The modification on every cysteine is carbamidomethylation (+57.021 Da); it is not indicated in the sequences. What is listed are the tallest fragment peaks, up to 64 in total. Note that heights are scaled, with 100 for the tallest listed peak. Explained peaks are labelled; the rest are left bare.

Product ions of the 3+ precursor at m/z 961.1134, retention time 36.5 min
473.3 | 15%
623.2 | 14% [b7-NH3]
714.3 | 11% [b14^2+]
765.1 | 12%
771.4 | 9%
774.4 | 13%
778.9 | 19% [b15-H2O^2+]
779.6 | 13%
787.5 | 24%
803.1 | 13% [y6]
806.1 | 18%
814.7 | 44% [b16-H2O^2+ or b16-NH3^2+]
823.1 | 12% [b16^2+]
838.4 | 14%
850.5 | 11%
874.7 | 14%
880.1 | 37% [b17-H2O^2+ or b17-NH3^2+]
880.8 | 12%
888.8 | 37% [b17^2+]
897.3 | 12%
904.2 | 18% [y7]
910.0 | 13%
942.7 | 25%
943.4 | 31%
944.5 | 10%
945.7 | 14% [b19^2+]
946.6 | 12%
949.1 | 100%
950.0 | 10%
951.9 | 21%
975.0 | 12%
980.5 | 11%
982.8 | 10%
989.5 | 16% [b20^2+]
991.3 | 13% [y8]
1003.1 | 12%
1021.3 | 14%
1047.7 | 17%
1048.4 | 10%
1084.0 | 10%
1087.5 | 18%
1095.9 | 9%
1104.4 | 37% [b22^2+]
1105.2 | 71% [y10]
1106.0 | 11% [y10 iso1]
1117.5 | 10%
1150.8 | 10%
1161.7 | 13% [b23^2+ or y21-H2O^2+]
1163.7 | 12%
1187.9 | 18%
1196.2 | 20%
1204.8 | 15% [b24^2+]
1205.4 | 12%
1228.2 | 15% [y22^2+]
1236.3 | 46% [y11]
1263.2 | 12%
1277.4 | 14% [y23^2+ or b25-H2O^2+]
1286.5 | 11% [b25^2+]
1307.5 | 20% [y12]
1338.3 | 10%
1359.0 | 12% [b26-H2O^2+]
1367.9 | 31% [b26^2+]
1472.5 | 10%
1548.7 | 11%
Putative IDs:
1. QAGAVNVGKLNMDEFAMGGSTENSYYK (prob. 99%)
Theoretical neutral mass: 2880.3058 Da
Matched intensity: 46%
Bonds covered: 12 of 26
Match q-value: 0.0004
Neutral mass: 2880.318 Da
Residues whose order the peaks leave open: Q1-V5, N6-E14, N23-S24

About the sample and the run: The specimen is from Trichococcus patagoniensis. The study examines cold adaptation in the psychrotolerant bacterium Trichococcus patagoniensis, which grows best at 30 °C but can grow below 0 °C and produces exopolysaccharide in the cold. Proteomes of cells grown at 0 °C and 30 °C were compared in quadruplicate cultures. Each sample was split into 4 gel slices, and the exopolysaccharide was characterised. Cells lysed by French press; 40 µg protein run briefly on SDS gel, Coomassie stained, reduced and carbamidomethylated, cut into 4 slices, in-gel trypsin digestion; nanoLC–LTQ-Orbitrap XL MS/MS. The sample: strain: DSM 18806T; material: cells; treatment: growth at 30 °C; extract: French press lysate, in-gel tryptic digest; fraction: gel slice b. Proteins were subjected to digestion with trypsin. Fragmentation technique: CID. Low-resolution MS/MS; allow 0.5 m/z on fragment masses.